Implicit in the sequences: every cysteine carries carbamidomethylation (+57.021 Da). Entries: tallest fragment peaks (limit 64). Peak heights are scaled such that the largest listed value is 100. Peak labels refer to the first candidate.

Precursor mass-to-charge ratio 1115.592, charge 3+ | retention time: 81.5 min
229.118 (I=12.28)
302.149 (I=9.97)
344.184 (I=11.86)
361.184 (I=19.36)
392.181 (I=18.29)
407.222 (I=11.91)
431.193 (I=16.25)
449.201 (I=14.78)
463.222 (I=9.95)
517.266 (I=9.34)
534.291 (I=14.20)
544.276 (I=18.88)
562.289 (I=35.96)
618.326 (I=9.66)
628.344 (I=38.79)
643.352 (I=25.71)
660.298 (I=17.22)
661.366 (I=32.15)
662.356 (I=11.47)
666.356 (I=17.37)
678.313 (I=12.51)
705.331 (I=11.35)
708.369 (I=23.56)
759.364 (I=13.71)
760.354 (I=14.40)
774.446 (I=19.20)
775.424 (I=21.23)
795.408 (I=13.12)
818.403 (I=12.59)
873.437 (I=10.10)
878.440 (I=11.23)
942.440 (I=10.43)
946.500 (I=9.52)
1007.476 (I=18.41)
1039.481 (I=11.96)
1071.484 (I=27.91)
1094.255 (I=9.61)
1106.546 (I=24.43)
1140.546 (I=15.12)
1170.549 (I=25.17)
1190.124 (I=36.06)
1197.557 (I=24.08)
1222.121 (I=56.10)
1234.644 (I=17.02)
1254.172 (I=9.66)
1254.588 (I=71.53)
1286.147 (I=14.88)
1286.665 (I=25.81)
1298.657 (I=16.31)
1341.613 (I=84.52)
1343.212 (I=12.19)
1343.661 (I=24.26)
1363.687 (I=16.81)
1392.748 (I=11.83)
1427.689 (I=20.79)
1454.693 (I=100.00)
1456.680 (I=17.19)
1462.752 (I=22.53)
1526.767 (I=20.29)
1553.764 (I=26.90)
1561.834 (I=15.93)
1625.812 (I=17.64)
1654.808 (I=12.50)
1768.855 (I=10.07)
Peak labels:
666.356  y6
795.408  y7 +E
942.440  y8 +M[Oxidation]
1071.484  y9 +E
1170.549  y10 +V
1298.657  y11 +K
1427.689  y12 +E
1526.767  y13 +V
1625.812  y14 +V
1222.121  y22++
1286.147  y23++ +K
449.201  b4
562.289  b5 +L
661.366  b6 +V
774.446  b7 +L
878.440  y8-CH4SO
1106.546  y10-CH4SO
1234.644  y11-CH4SO
1363.687  y12-CH4SO
705.331  y12-H2O++
1462.752  y13-CH4SO
1561.834  y14-CH4SO
1190.124  y22-CH4SO++
1254.172  y23-CH4SO++
302.149  b3-H2O
431.193  b4-H2O
544.276  b5-H2O
643.352  b6-H2O
534.291  a5
1094.255  p-CH4SO+++
344.184  int(TEL)
Candidate peptides:
  FATELVLKPYTGASQIVVEKVEM[Oxidation]EGSSFIR [good]
PTMs: oxidation on M23; Molecular formula: C151H242N36O47S; Matched intensity: 45%; Species: Dreissena polymorpha

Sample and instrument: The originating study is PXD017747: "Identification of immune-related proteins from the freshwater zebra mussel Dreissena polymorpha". The sample derives from Dreissena polymorpha. The digesting enzyme was trypsin. Note that the instrument was Q Exactive HF.